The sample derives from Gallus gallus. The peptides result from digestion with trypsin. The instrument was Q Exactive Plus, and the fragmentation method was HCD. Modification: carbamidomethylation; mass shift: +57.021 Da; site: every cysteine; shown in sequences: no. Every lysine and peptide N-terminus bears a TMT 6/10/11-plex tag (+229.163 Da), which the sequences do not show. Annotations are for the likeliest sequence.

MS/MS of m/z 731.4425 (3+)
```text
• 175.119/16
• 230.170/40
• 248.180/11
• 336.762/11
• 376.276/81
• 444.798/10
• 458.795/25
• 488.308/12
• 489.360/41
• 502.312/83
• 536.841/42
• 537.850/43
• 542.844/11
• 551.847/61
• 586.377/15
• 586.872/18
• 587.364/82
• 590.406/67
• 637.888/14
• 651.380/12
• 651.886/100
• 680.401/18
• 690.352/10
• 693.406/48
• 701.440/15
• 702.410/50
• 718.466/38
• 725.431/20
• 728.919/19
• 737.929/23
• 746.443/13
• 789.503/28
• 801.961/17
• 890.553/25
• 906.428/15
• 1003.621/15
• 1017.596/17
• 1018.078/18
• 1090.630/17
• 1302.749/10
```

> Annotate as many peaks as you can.
376.28,y1
489.36,y2
590.41,y3
718.47,y4
789.50,y5
890.55,y6
1090.63,y8
458.80,b4++
1003.62,b5
502.31,b5++
551.85,b6++
587.36,b7++
651.89,b8++
702.41,b9++
737.93,b10++
801.96,b11++
701.44,y4-NH3
542.84,b6-H2O++
693.41,b9-H2O++
728.92,b10-H2O++
725.43,precursor-H2O+++
230.17,intact tag

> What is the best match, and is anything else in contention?
KISESVAETAQTIK
Confidence: confident, 99%